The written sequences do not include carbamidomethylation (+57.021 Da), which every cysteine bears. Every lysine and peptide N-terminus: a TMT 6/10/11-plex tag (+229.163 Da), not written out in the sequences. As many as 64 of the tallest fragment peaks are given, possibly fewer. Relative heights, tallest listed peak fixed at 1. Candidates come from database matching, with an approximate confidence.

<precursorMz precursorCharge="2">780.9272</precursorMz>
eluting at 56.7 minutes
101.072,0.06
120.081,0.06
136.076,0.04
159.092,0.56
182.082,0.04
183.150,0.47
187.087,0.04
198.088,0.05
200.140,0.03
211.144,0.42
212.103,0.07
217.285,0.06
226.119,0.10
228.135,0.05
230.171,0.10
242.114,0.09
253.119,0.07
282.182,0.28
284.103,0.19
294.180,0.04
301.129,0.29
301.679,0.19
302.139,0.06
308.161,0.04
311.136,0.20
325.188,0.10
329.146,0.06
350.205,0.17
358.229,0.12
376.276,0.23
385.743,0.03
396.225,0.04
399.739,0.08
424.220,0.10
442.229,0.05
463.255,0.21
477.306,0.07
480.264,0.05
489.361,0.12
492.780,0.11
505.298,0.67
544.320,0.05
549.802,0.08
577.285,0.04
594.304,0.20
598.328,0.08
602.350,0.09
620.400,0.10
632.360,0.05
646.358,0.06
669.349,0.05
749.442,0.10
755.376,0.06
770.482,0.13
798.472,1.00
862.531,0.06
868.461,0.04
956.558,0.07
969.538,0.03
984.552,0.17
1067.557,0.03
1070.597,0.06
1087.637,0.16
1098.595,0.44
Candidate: GAFPPVWNPLAY
P(correct): 99%
Modified residues: only the fixed ones; Molecular formula: C75[13C]4H110N15[15N]O17; Backbone bonds with an ion: 8 of 11; Peptide ends: one end was not made by the enzyme; Order not shown by the fragments: G1-A2, P5-V6, P9-L10
Explained peaks: 120.081 [immonium F], 136.076 [immonium Y], 159.092 [immonium W], 182.082 [y1], 230.171 [intact tag], 253.119 [y2], 282.182 [int. PLA], 294.180 [int. PPV], 325.188 [int. NPL], 358.229 [b2], 396.225 [int. NPLA], 463.255 [y4], 477.306 [a3], 480.264 [int. PPVW], 505.298 [b3], 594.304 [int. PPVWN], 602.350 [b4], 770.482 [a6], 798.472 [b6], 956.558 [a7], 984.552 [b7], 1070.597 [a8], 1098.595 [b8]

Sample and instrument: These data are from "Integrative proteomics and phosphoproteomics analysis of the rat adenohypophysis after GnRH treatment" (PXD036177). The sample analysed here came from Rattus norvegicus. Conditions of this sample: material: adenohypophysis; multiplexed conditions: negative control and GnRH (gonadorelin) treated. Protein cleavage by trypsin. Instrument: Q Exactive HF (fragmentation by HCD).